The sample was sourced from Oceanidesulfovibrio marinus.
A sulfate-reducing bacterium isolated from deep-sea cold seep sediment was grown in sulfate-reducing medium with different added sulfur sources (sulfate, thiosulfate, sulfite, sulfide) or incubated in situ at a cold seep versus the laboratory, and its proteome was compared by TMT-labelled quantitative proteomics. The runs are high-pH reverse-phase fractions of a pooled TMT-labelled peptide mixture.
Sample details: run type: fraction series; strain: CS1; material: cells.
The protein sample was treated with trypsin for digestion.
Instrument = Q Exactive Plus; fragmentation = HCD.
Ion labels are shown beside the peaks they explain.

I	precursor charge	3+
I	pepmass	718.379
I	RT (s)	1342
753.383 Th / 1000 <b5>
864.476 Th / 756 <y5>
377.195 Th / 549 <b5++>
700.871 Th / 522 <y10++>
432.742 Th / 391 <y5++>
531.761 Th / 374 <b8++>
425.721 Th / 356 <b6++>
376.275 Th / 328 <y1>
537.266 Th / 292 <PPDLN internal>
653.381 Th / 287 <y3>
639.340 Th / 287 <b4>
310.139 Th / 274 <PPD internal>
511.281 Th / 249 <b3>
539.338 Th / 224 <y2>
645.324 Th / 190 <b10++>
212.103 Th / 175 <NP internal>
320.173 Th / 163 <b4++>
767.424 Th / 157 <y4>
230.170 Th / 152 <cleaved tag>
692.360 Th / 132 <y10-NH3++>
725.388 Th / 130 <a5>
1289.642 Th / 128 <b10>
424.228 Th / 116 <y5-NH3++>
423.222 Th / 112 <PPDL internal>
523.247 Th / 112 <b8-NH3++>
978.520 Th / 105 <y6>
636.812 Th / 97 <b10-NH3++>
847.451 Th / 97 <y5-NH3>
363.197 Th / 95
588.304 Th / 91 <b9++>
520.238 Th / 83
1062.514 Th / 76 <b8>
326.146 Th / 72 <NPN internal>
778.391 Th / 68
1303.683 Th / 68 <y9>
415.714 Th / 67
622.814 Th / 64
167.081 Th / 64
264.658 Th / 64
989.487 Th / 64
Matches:
#1 (tmt)-GSHQNPPDLNPNNYK(tmt) (near certain)
Mods: a TMT 6/10/11-plex tag on the N-terminus and a TMT 6/10/11-plex tag on K15 | Calculated mass: 2152.1067 Da | Intensity explained: 93% | Backbone bonds with an ion: 11 of 14 | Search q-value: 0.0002 | Neutral mass: 2152.115 Da | Residues the ladder does not order: G1-H3, P7-D8